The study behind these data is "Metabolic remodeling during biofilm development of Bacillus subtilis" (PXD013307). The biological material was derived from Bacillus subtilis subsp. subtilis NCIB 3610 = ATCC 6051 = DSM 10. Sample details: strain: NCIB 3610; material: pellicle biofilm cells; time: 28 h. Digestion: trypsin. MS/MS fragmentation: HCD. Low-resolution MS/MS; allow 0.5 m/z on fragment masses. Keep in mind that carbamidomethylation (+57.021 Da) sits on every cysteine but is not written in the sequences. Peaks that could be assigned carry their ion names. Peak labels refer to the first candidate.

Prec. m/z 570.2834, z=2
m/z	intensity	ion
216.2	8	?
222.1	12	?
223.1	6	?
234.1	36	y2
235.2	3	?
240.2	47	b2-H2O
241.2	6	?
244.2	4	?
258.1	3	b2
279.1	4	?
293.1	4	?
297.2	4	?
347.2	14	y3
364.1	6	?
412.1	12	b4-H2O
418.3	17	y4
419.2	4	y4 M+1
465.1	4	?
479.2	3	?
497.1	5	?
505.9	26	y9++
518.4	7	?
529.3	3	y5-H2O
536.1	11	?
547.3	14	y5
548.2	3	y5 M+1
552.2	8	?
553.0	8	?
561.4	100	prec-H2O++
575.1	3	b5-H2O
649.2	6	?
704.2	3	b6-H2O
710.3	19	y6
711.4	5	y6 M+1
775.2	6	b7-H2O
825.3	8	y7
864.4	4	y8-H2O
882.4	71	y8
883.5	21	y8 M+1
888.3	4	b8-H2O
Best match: EKGDYEALSK, 99%
Mods: none
Formula: C49H78N12O19
Monoisotopic mass: 1138.5506 Da
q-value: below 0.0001
Measured neutral mass: 1138.552 Da
Order not shown by the fragments: S9-K10